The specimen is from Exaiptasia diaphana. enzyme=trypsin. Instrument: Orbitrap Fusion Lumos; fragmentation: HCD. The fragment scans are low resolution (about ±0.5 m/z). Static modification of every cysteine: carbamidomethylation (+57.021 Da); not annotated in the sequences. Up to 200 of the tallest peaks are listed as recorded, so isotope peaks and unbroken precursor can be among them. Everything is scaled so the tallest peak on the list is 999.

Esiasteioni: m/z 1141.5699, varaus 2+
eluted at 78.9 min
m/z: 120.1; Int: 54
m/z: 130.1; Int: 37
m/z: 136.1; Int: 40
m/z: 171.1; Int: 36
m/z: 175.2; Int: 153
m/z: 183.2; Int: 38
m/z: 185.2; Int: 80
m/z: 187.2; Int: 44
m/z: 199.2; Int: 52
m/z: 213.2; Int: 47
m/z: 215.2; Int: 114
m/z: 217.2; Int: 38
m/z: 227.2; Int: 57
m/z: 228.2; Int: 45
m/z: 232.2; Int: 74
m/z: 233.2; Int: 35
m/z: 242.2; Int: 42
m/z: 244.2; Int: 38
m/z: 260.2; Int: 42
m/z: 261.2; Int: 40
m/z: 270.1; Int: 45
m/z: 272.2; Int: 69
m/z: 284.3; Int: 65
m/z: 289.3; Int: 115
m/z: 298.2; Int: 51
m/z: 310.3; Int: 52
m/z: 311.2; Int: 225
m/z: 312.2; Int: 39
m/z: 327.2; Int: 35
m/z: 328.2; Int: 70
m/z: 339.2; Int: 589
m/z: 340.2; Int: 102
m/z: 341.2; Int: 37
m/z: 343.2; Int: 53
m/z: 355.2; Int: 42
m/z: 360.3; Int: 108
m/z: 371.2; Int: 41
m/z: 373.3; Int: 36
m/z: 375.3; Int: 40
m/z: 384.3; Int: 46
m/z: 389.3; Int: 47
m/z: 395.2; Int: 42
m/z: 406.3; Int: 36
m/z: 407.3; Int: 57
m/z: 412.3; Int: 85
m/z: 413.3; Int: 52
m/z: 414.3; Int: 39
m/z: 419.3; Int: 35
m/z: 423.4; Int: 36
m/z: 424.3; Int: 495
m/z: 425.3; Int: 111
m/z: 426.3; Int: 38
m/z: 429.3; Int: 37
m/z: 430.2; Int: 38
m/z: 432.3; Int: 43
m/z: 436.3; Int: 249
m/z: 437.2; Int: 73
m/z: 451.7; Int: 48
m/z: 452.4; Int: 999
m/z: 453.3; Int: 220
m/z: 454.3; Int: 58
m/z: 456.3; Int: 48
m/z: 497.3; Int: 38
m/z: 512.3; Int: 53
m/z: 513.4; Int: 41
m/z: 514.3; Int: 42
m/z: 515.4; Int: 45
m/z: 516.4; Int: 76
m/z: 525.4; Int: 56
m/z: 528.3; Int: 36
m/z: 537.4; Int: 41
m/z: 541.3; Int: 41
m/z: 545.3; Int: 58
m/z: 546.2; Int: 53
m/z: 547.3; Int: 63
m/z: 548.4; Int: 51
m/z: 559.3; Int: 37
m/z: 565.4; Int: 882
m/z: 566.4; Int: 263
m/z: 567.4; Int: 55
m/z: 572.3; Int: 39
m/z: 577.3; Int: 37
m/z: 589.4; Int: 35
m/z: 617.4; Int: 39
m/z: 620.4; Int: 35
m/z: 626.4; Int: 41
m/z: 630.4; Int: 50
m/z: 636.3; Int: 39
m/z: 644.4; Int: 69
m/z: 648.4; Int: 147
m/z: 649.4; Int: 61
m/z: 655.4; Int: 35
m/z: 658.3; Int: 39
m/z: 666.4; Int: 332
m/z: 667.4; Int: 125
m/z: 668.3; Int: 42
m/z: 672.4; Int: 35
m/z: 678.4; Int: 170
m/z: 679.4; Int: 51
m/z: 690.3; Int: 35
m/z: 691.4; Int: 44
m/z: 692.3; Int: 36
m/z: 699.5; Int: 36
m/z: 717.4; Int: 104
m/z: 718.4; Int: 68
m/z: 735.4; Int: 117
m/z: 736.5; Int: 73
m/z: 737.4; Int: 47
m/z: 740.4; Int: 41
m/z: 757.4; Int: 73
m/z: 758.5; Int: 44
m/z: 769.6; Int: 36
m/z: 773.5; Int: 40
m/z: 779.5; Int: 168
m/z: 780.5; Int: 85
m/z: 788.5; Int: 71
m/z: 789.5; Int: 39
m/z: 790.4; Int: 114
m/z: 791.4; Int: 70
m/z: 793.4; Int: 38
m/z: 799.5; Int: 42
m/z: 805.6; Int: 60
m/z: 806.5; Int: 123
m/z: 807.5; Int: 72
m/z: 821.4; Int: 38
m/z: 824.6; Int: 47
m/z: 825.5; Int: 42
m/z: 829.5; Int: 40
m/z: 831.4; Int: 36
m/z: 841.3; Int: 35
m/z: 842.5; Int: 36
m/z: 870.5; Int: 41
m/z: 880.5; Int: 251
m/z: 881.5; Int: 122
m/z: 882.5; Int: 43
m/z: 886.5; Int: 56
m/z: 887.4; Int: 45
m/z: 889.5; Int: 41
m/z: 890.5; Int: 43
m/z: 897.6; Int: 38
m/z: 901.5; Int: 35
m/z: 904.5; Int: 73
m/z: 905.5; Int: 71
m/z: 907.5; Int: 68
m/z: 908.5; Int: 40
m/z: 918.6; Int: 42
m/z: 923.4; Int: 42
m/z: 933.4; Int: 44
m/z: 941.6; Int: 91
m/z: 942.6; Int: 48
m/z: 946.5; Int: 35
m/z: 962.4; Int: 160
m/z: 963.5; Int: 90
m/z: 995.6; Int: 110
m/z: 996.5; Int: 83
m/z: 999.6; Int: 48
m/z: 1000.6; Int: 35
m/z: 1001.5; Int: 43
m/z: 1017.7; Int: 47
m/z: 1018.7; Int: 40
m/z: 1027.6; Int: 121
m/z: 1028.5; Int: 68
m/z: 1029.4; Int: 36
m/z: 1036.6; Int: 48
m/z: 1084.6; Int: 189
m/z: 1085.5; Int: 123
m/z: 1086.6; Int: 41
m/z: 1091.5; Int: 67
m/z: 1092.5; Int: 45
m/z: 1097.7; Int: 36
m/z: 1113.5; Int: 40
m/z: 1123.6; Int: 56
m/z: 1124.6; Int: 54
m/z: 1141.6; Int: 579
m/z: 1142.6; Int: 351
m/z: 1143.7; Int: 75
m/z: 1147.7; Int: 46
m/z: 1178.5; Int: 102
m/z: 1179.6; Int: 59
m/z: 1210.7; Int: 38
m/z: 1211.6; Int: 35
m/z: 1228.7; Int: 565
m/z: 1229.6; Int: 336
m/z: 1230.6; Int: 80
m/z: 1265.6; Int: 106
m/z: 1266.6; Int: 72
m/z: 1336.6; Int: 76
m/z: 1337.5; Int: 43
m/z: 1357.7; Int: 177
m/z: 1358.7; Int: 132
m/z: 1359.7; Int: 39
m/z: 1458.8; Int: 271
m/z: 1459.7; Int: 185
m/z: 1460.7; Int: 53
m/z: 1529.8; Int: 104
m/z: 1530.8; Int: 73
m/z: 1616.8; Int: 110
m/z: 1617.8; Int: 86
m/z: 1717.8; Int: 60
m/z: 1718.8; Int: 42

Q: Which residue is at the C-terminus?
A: The residue is arginine (R).

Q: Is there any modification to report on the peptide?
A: Yes. Modification entry: cyclisation to pyroglutamate on the N-terminus.

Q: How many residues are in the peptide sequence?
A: Its length is 21 residues.

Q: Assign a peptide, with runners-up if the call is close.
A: [-17.0265]-QNLILTSATESGGFTTIEFNR
Confidence in the match: 0.99

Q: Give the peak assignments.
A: 452.4 is b4, 565.4 is y4 or b5, 339.2 is b3, 1228.7 is y11, 424.3 is a4, 1229.6 is y11 M+1, 666.4 is b6, 1458.8 is y13, 880.5 is y7, 436.3 is y3, 311.2 is a3, 453.3 is b4 M+1, 1084.6 is y9, 1459.7 is y13 M+1, 1357.7 is y12, 678.4 is y5, 779.5 is y6, 175.2 is y1, 648.4 is b6-H2O, 1358.7 is y12 M+1, 667.4 is b6 M+1, 1085.5 is y9 M+1, 806.5 is b8-H2O, 881.5 is y7 M+1, 1027.6 is y8, 735.4 is b7-H2O, 289.3 is y2, 1616.8 is y15, 1529.8 is y14, 1617.8 is y15 M+1, 780.5 is y6 M+1, 1530.8 is y14 M+1, 437.2 is y3 M+1, 272.2 is y2-NH3, 1028.5 is y8 M+1, 120.1 is immonium F, 1036.6 is b10-H2O, 824.6 is b8, 537.4 is a5, 1210.7 is y11-H2O, 897.6 is a9, 419.3 is y3-NH3

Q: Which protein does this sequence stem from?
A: DOMON domain-containing protein (A0A913XCP0), residues 110 to 130.

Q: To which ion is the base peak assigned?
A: The peak at m/z 452.4 comes from b4, that is, the first 4 residues (QNLI), charge 1+.